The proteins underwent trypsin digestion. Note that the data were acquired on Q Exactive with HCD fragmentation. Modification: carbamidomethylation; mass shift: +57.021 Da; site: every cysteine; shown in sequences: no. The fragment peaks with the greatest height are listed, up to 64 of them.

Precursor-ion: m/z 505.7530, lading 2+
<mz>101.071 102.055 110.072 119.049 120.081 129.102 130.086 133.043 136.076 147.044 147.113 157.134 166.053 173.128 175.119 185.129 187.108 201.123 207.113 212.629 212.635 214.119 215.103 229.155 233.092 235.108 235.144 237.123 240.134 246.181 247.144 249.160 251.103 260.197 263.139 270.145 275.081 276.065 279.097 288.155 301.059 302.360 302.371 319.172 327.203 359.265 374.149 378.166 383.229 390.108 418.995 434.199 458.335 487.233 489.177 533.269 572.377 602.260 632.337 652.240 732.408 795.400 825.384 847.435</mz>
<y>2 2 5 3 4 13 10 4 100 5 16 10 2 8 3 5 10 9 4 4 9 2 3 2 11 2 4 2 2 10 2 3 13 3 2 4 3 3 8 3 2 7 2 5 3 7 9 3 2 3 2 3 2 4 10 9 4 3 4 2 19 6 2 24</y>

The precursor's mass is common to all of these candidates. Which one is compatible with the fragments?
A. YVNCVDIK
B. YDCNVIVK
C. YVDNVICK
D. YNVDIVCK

The answer is B, YDCNVIVK.

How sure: high, 99%
Peaks accounted for:
129.102: y1-H2O
130.086: y1-NH3
133.043: C(cam) immonium
136.076: Y immonium
147.113: y1
214.119: internal NV
229.155: y2-NH3
246.181: y2
251.103: a2
275.081: internal CN
276.065: internal DC
279.097: b2
327.203: internal NVI
359.265: y3
374.149: internal CNV
390.108: internal DCN
458.335: y4
487.233: internal CNVI
489.177: internal DCNV
572.377: y5
652.240: b5
732.408: y6
847.435: y7